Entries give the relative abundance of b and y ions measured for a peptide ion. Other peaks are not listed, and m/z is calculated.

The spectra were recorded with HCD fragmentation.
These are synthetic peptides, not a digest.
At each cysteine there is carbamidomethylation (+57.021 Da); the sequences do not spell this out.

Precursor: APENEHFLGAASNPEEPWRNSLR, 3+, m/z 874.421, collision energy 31
m/z: 169.097 | I: 7 <b2>
m/z: 175.119 | I: 14 <y1>
m/z: 298.140 | I: 6 <b3>
m/z: 412.183 | I: 6 <b4>
m/z: 464.759 | I: 18 <y7++>
m/z: 489.278 | I: 3 <y4>
m/z: 529.281 | I: 22 <y8++>
m/z: 541.225 | I: 14 <b5>
m/z: 642.328 | I: 13 <y10++>
m/z: 678.284 | I: 21 <b6>
m/z: 742.866 | I: 11 <y12++>
m/z: 778.384 | I: 12 <y13++>
m/z: 813.903 | I: 14 <y14++>
m/z: 825.353 | I: 20 <b7>
m/z: 842.414 | I: 91 <y15++>
m/z: 898.956 | I: 87 <y16++>
m/z: 928.511 | I: 4 <y7>
m/z: 938.437 | I: 13 <b8>
m/z: 972.490 | I: 100 <y17++>
m/z: 995.458 | I: 5 <b9>
m/z: 1041.019 | I: 63 <y18++>
m/z: 1057.554 | I: 3 <y8>
m/z: 1066.495 | I: 4 <b10>
m/z: 1105.541 | I: 19 <y19++>
m/z: 1137.532 | I: 4 <b11>
m/z: 1162.562 | I: 23 <y20++>
m/z: 1227.083 | I: 18 <y21++>
m/z: 1283.649 | I: 4 <y10>
m/z: 1338.607 | I: 3 <b13>

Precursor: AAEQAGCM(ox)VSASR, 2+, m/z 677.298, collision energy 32
m/z: 143.081 | I: 37 <b2>
m/z: 175.119 | I: 8 <y1>
m/z: 262.151 | I: 18 <y2>
m/z: 272.124 | I: 24 <b3>
m/z: 333.188 | I: 21 <y3>
m/z: 400.183 | I: 18 <b4>
m/z: 413.681 | I: 3 <y7++>
m/z: 420.220 | I: 58 <y4>
m/z: 442.192 | I: 6 <y8++>
m/z: 471.220 | I: 16 <b5>
m/z: 477.710 | I: 7 <y9++>
m/z: 519.289 | I: 23 <y5>
m/z: 528.241 | I: 2 <b6>
m/z: 541.740 | I: 7 <y10++>
m/z: 606.261 | I: 3 <y11++>
m/z: 666.324 | I: 20 <y6>
m/z: 826.355 | I: 18 <y7>
m/z: 835.307 | I: 2 <b8>
m/z: 883.376 | I: 100 <y8>
m/z: 954.413 | I: 82 <y9>
m/z: 1082.472 | I: 15 <y10>
m/z: 1211.514 | I: 7 <y11>

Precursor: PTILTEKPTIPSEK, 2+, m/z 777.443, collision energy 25
m/z: 147.113 | I: 13 <y1>
m/z: 199.108 | I: 13 <b2>
m/z: 276.155 | I: 7 <y2>
m/z: 312.192 | I: 32 <b3>
m/z: 363.187 | I: 4 <y3>
m/z: 425.276 | I: 22 <b4>
m/z: 460.240 | I: 100 <y4>
m/z: 526.324 | I: 11 <b5>
m/z: 621.851 | I: 8 <y11++>
m/z: 655.366 | I: 14 <b6>
m/z: 678.393 | I: 30 <y12++>
m/z: 728.917 | I: 9 <y13++>
m/z: 771.425 | I: 54 <y7>
m/z: 783.461 | I: 26 <b7>
m/z: 899.520 | I: 19 <y8>
m/z: 1028.562 | I: 21 <y9>
m/z: 1094.646 | I: 60 <b10>
m/z: 1129.610 | I: 45 <y10>
m/z: 1242.694 | I: 20 <y11>
m/z: 1355.778 | I: 6 <y12>
m/z: 1407.773 | I: 4 <b13>

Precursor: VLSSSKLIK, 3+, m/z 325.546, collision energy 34
m/z: 147.113 | I: 100 <y1>
m/z: 213.160 | I: 14 <b2>
m/z: 260.197 | I: 48 <y2>
m/z: 294.708 | I: 7 <y5++>
m/z: 300.192 | I: 1 <b3>
m/z: 338.224 | I: 24 <y6++>
m/z: 373.281 | I: 53 <y3>
m/z: 381.740 | I: 23 <y7++>
m/z: 438.282 | I: 1 <y8++>
m/z: 501.376 | I: 19 <y4>
m/z: 588.408 | I: 48 <y5>
m/z: 675.440 | I: 56 <y6>
m/z: 762.472 | I: 70 <y7>

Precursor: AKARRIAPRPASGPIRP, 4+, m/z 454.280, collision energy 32
m/z: 116.071 | I: 73 <y1>
m/z: 292.193 | I: 37 <b5++>
m/z: 340.889 | I: 90 <b9+++>
m/z: 385.256 | I: 29 <y3>
m/z: 396.919 | I: 25 <b11+++>
m/z: 444.937 | I: 100 <b13+++>
m/z: 477.288 | I: 44 <b14+++>
m/z: 482.309 | I: 47 <y4>
m/z: 514.983 | I: 42 <b15+++>
m/z: 515.315 | I: 70 <y14+++>
m/z: 524.307 | I: 57 <y10++>
m/z: 538.994 | I: 35 <y15+++>
m/z: 539.330 | I: 83 <y5>
m/z: 559.825 | I: 35 <y11++>
m/z: 616.367 | I: 86 <y12++>
m/z: 626.362 | I: 74 <y6>
m/z: 697.399 | I: 39 <y7>
m/z: 794.452 | I: 57 <y8>

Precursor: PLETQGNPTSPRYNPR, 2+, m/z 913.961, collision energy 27
m/z: 211.144 | I: 16 <b2>
m/z: 272.172 | I: 29 <y2>
m/z: 340.187 | I: 12 <b3>
m/z: 386.215 | I: 9 <y3>
m/z: 549.278 | I: 12 <y4>
m/z: 601.307 | I: 11 <y10++>
m/z: 740.357 | I: 20 <b7>
m/z: 744.371 | I: 100 <y13++>
m/z: 802.432 | I: 12 <y6>
m/z: 808.892 | I: 10 <y14++>
m/z: 865.434 | I: 12 <y15++>
m/z: 1087.564 | I: 17 <y9>
m/z: 1258.629 | I: 13 <y11>
m/z: 1555.750 | I: 11 <b14>

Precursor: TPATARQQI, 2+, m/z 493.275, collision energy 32
m/z: 132.102 | I: 3 <y1>
m/z: 199.108 | I: 27 <b2>
m/z: 260.160 | I: 2 <y2>
m/z: 270.145 | I: 16 <b3>
m/z: 363.698 | I: 4 <b7++>
m/z: 371.193 | I: 3 <b4>
m/z: 394.225 | I: 1 <y7++>
m/z: 427.728 | I: 5 <b8++>
m/z: 442.751 | I: 54 <y8++>
m/z: 544.320 | I: 7 <y4>
m/z: 598.331 | I: 6 <b6>
m/z: 615.357 | I: 26 <y5>
m/z: 716.405 | I: 73 <y6>
m/z: 726.389 | I: 4 <b7>
m/z: 787.442 | I: 100 <y7>
m/z: 854.448 | I: 3 <b8>
m/z: 884.495 | I: 19 <y8>

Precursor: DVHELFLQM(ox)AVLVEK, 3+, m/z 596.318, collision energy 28
m/z: 147.113 | I: 14 <y1>
m/z: 276.155 | I: 17 <y2>
m/z: 352.162 | I: 13 <b3>
m/z: 371.182 | I: 8 <b6++>
m/z: 375.224 | I: 15 <y3>
m/z: 403.228 | I: 11 <y7++>
m/z: 427.724 | I: 10 <b7++>
m/z: 467.257 | I: 8 <y8++>
m/z: 481.204 | I: 18 <b4>
m/z: 488.308 | I: 35 <y4>
m/z: 491.753 | I: 5 <b8++>
m/z: 565.271 | I: 25 <b9++>
m/z: 587.376 | I: 31 <y5>
m/z: 594.288 | I: 52 <b5>
m/z: 600.790 | I: 9 <b10++>
m/z: 658.413 | I: 60 <y6>
m/z: 741.357 | I: 100 <b6>
m/z: 786.926 | I: 31 <y13++>
m/z: 805.449 | I: 63 <y7>
m/z: 854.441 | I: 37 <b7>
m/z: 933.507 | I: 15 <y8>
m/z: 982.499 | I: 13 <b8>
m/z: 1200.572 | I: 5 <b10>

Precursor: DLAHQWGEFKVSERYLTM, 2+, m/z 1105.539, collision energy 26
m/z: 437.214 | I: 48 <b4>
m/z: 565.273 | I: 72 <b5>
m/z: 683.354 | I: 20 <y5>
m/z: 751.352 | I: 45 <b6>
m/z: 808.374 | I: 11 <b7>
m/z: 812.397 | I: 5 <y6>
m/z: 842.416 | I: 18 <b14++>
m/z: 887.435 | I: 26 <y14++>
m/z: 899.429 | I: 53 <y7>
m/z: 923.947 | I: 19 <b15++>
m/z: 937.416 | I: 20 <b8>
m/z: 955.965 | I: 100 <y15++>
m/z: 980.489 | I: 82 <b16++>
m/z: 991.483 | I: 67 <y16++>
m/z: 998.498 | I: 25 <y8>
m/z: 1031.013 | I: 55 <b17++>
m/z: 1048.025 | I: 85 <y17++>
m/z: 1084.485 | I: 13 <b9>
m/z: 1126.593 | I: 14 <y9>
m/z: 1212.580 | I: 16 <b10>
m/z: 1273.661 | I: 11 <y10>
m/z: 1311.648 | I: 16 <b11>
m/z: 1459.725 | I: 14 <y12>

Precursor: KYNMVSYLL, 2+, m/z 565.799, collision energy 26
m/z: 132.102 | I: 35 <y1>
m/z: 245.186 | I: 25 <y2>
m/z: 292.166 | I: 1 <b2>
m/z: 318.662 | I: 1 <b5++>
m/z: 362.178 | I: 3 <b6++>
m/z: 406.208 | I: 1 <b3>
m/z: 408.249 | I: 1 <y3>
m/z: 443.710 | I: 1 <b7++>
m/z: 495.281 | I: 2 <y4>
m/z: 500.252 | I: 1 <b8++>
m/z: 537.249 | I: 4 <b4>
m/z: 594.350 | I: 1 <y5>
m/z: 636.317 | I: 14 <b5>
m/z: 723.349 | I: 21 <b6>
m/z: 886.413 | I: 100 <b7>
m/z: 999.497 | I: 54 <b8>

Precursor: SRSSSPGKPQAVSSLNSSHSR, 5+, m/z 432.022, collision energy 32
m/z: 175.119 | I: 35 <y1>
m/z: 200.109 | I: 11 <y3++>
m/z: 243.625 | I: 11 <y4++>
m/z: 244.140 | I: 16 <b2>
m/z: 262.151 | I: 28 <y2>
m/z: 331.172 | I: 11 <b3>
m/z: 344.162 | I: 28 <y6++>
m/z: 394.206 | I: 10 <b8++>
m/z: 399.210 | I: 29 <y3>
m/z: 400.704 | I: 22 <y7++>
m/z: 418.204 | I: 57 <b4>
m/z: 444.220 | I: 22 <y8++>
m/z: 457.232 | I: 19 <y13+++>
m/z: 486.242 | I: 43 <y4>
m/z: 487.736 | I: 41 <y9++>
m/z: 505.237 | I: 81 <b5>
m/z: 542.281 | I: 32 <b11++>
m/z: 551.289 | I: 15 <y16+++>
m/z: 573.274 | I: 73 <y5>
m/z: 659.311 | I: 17 <b7>
m/z: 685.345 | I: 24 <y13++>
m/z: 687.317 | I: 100 <y6>
m/z: 800.401 | I: 22 <y7>
m/z: 887.433 | I: 14 <y8>
m/z: 974.465 | I: 32 <y9>

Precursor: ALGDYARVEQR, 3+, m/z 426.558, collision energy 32
m/z: 175.119 | I: 8 <y1>
m/z: 185.128 | I: 6 <b2>
m/z: 242.150 | I: 1 <b3>
m/z: 266.148 | I: 1 <y4++>
m/z: 303.178 | I: 8 <y2>
m/z: 344.198 | I: 1 <y5++>
m/z: 379.717 | I: 2 <y6++>
m/z: 432.220 | I: 3 <y3>
m/z: 461.249 | I: 47 <y7++>
m/z: 518.762 | I: 6 <y8++>
m/z: 520.240 | I: 1 <b5>
m/z: 531.289 | I: 5 <y4>
m/z: 547.273 | I: 100 <y9++>
m/z: 552.278 | I: 1 <b10++>
m/z: 603.815 | I: 13 <y10++>
m/z: 747.378 | I: 1 <b7>